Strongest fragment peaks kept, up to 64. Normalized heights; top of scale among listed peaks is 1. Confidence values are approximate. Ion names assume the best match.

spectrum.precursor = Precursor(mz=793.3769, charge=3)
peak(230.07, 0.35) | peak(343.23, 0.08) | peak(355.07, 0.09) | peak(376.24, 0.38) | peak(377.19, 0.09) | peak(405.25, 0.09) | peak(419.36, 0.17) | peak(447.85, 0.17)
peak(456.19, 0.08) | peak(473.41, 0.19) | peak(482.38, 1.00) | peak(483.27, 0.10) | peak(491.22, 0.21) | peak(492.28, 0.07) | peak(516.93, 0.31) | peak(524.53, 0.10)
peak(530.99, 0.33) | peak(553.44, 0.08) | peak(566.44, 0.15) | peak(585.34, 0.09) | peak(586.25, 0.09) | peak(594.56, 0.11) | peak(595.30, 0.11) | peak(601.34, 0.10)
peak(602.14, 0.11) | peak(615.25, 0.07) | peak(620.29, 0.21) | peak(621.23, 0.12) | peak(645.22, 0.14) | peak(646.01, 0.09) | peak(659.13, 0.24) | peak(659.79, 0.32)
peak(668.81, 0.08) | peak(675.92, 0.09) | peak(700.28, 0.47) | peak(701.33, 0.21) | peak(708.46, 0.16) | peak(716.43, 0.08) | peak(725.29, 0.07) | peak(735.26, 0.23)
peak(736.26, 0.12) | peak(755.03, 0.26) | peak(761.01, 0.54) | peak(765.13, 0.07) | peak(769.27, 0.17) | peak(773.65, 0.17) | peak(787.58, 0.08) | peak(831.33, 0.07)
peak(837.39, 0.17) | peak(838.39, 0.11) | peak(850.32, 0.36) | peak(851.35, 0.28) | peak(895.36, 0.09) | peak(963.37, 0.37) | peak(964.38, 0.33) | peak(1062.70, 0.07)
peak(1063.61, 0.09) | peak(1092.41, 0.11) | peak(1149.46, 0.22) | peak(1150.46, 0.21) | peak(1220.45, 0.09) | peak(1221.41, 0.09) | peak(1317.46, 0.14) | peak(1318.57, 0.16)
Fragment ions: 343.23 (b1) | 376.24 (y1) | 377.19 (y1 isotope) | 419.36 (b5++) | 447.85 (b6++) | 456.19 (b2) | 482.38 (b7-H3PO4++ or y6++) | 491.22 (y2) | 492.28 (y2 isotope) | 530.99 (b8-H3PO4++ or b7++) | 566.44 (b9-H3PO4++ or y8-H2O++) | 585.34 (b3) | 615.25 (b9++) | 620.29 (y3) | 659.13 (y10++ or b11-H3PO4++) | 700.28 (b4) | 701.33 (b4 isotope) | 708.46 (b11++) | 735.26 (y4) | 736.26 (y4 isotope) | 761.01 (precursor-H3PO4+++) | 765.13 (b12++) | 773.65 (b13-H3PO4++) | 787.58 (precursor-H2O+++) | 837.39 (b5) | 838.39 (b5 isotope) | 850.32 (y5) | 895.36 (b15-H3PO4++) | 963.37 (y6) | 1092.41 (y7) | 1149.46 (y8) | 1220.45 (y9)
Top candidate: (tmt)-ILEDHGS(ph)PAGEIDDEDK(tmt) - firm, 99%
Molecular formula: C92[13C]8H159N22[15N]2O40P
Mass error: -0.1 ppm
Bond coverage: 15 of 16
Organism: Homo sapiens
Precursor neutral mass: 2377.109 Da
Order taken from the database: S7-P8

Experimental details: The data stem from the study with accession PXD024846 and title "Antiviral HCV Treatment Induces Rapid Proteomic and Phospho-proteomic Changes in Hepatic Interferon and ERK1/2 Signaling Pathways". This sample is of Homo sapiens origin. Conditions of this sample: material: liver biopsy; clinical group: chronic hepatitis C virus infection; treatment: before and after direct-acting antiviral therapy mixed in TMT plex. Instrument: Orbitrap Fusion. MS2 resolution: low (0.5 m/z tolerance).